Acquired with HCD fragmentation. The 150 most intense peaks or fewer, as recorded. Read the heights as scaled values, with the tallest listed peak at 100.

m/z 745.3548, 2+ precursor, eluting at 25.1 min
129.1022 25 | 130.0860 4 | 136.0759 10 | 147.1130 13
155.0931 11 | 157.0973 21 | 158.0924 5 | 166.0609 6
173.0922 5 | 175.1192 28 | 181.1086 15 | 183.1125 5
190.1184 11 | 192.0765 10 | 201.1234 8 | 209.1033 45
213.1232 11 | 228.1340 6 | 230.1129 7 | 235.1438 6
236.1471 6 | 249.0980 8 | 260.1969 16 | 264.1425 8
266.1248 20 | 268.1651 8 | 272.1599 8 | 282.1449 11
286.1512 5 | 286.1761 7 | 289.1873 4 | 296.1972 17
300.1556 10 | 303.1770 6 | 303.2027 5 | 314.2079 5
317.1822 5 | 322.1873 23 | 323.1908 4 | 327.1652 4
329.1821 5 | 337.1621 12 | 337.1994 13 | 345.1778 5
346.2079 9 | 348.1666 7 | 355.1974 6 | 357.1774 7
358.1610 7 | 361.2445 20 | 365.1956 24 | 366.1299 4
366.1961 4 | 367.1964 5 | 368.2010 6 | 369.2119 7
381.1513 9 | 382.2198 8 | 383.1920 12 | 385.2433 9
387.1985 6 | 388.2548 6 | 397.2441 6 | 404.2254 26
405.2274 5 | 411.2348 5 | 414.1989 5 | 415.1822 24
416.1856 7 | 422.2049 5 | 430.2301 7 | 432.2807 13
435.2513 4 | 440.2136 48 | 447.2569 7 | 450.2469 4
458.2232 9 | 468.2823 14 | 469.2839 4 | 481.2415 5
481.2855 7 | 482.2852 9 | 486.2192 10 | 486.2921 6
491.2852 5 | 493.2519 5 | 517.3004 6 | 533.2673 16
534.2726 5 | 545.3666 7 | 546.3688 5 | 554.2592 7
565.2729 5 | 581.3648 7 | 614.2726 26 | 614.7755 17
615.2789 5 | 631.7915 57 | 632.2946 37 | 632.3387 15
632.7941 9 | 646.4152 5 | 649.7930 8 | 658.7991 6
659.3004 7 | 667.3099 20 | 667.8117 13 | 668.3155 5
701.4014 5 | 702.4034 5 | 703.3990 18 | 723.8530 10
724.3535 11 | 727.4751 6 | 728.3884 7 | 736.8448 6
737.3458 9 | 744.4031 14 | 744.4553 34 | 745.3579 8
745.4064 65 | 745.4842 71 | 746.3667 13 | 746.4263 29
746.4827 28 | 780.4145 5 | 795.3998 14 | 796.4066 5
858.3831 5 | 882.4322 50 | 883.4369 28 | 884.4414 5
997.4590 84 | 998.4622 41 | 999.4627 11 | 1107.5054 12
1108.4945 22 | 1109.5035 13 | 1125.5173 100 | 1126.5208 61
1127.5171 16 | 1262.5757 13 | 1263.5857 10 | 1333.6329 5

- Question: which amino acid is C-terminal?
  Arginine, i.e. R.

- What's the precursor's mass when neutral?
  Neutral mass: 1488.695 Da; formula: (m/z − 1.00728) × 2.

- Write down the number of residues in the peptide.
  Residue count: 12.

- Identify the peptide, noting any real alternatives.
  [Carbamyl]-IAHQDSYVETQR 99%

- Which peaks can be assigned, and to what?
  129.1022 a1
136.0759 Imm-Y
157.0973 b1
158.0924 y1-NH3
175.1192 y1
181.1086 int. AH-CO
209.1033 int. AH
228.1340 b2
230.1129 int. TQ
266.1248 int. HQ
286.1512 y2-NH3
303.1770 y2
337.1621 int. AHQ
337.1994 a3
365.1956 b3
366.1299 int. DSY
366.1961 b3 13C
381.1513 int. HQD
387.1985 y3-NH3
404.2254 y3
405.2274 y3 13C
458.2232 int. VETQ
493.2519 b4
533.2673 y4
534.2726 y4 13C
554.2592 y9-H2O++
631.7915 y10++
632.2946 y10++ 13C
632.3387 y5
632.7941 y10++ 13C2
649.7930 b11-NH3++
658.7991 y11-NH3++
659.3004 y11-NH3++ 13C
667.3099 y11++
667.8117 y11++ 13C
668.3155 y11++ 13C2
736.8448 prec-NH3++
737.3458 prec-NH3++ 13C
745.3579 prec++
795.3998 y6
796.4066 y6 13C
882.4322 y7
883.4369 y7 13C
884.4414 y7 13C2
997.4590 y8
998.4622 y8 13C
999.4627 y8 13C2
1107.5054 y9-H2O
1108.4945 y9-NH3
1109.5035 y9-NH3 13C
1125.5173 y9
1126.5208 y9 13C
1127.5171 y9 13C2
1262.5757 y10
1263.5857 y10 13C

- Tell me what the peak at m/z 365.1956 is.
  Peak m/z 365.1956 -> b3: the first 3 residues (IAH), charge 1+.

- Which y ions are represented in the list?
  y1, y2, y3, y4, y5, y6, y7, y8, y9, y10 and y11.